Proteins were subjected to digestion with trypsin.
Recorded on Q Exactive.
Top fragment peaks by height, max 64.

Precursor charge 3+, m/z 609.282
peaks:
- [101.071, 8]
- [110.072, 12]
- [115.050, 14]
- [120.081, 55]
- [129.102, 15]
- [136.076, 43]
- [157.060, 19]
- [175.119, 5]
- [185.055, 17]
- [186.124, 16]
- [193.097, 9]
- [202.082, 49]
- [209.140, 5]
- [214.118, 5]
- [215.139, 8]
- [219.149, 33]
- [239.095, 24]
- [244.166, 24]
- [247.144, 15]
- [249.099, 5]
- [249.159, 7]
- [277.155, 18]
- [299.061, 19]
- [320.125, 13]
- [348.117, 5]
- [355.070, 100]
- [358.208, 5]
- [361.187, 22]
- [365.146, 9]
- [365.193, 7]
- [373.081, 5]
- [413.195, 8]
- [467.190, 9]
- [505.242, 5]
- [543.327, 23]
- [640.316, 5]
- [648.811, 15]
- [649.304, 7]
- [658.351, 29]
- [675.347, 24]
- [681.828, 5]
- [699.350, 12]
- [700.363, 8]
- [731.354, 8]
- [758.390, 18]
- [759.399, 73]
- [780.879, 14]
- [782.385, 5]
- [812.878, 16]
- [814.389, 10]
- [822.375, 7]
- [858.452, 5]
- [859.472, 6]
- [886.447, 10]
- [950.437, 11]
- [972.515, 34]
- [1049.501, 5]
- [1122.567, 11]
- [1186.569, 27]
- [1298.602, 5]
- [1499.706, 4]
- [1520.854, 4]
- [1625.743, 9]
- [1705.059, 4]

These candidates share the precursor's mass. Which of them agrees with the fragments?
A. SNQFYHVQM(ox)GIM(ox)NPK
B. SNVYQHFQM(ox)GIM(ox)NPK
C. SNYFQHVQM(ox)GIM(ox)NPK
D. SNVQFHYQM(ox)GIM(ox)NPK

Option C, SNYFQHVQM(ox)GIM(ox)NPK.

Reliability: 99%
Ion assignments:
mz,ion
101.071,imm(Q)
110.072,imm(H)
120.081,imm(F)
129.102,y1-H2O
136.076,imm(Y)
185.055,b2-NH3
202.082,b2
244.166,y2
348.117,b3-NH3
358.208,y3
365.146,b3
365.193,internal QHV
413.195,internal FQH
505.242,y4
649.304,y11-NH3^2
675.347,y6
699.350,y12-CH4SO^2
731.354,y12^2
758.390,y7-CH4SO
780.879,y13-CH4SO^2
812.878,y13^2
822.375,y7
886.447,y8-CH4SO
950.437,y8
1049.501,y9
1122.567,y10-CH4SO
1186.569,y10